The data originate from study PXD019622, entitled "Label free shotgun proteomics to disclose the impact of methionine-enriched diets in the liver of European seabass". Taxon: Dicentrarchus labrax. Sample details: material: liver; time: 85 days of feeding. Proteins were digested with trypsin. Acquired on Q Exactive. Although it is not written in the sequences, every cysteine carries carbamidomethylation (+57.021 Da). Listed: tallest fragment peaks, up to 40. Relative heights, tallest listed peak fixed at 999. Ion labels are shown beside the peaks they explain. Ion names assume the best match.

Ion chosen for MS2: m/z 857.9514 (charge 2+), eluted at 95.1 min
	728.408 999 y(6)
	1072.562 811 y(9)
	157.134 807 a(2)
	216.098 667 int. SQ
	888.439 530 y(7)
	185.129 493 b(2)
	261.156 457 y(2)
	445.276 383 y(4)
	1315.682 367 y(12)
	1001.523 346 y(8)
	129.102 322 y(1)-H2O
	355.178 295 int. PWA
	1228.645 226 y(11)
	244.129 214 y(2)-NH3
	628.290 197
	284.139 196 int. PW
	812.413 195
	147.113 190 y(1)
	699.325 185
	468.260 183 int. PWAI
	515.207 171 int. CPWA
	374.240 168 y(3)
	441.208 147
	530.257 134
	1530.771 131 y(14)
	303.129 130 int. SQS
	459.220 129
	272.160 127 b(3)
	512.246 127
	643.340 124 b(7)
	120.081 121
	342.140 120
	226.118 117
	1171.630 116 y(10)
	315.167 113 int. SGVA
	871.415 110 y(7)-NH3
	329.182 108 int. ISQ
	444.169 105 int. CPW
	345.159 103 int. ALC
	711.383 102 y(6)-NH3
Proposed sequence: AISQSGVALCPWAINK (prob. 99%)
Mods: only the fixed ones | Elemental formula: C76H123N21O22S | Precursor mass error: +0.6 ppm | Explained intensity: 86% | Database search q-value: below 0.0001